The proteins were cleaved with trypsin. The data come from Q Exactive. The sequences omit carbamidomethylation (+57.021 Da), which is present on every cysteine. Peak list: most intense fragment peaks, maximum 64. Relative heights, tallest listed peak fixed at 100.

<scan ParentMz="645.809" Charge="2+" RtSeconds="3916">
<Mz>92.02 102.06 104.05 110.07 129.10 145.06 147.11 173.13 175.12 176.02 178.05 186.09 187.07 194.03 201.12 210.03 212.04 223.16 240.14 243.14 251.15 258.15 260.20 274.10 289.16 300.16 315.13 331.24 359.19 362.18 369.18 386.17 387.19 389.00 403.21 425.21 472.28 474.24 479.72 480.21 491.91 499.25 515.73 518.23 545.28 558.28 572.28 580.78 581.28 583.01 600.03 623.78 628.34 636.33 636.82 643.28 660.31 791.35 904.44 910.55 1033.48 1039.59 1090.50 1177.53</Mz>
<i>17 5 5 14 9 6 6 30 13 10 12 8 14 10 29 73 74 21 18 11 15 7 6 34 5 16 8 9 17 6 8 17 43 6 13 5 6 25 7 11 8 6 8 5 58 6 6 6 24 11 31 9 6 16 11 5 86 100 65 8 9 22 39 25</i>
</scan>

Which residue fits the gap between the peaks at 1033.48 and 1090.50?
Subtraction gives 57.02, which matches the residue mass of glycine (G) (57.02).

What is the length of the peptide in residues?
12 residues.

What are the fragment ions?
102.06 = imm. E; 104.05 = imm. M; 145.06 = int SG; 173.13 = a2; 175.12 = y1; 186.09 = int AN; 187.07 = int GE; 201.12 = b2; 240.14 = b3-H2O; 243.14 = int EL; 258.15 = b3; 274.10 = int SGE; 289.16 = y2; 300.16 = int GEL; 359.19 = a4; 387.19 = b4; 403.21 = y3; 474.24 = y4; 545.28 = y5; 643.28 = y6-NH3; 660.31 = y6; 791.35 = y7; 904.44 = y8; 1033.48 = y9; 1090.50 = y10; 1177.53 = y11

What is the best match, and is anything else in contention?
LSGELMDAANNR
Assignment confidence: firm, 99%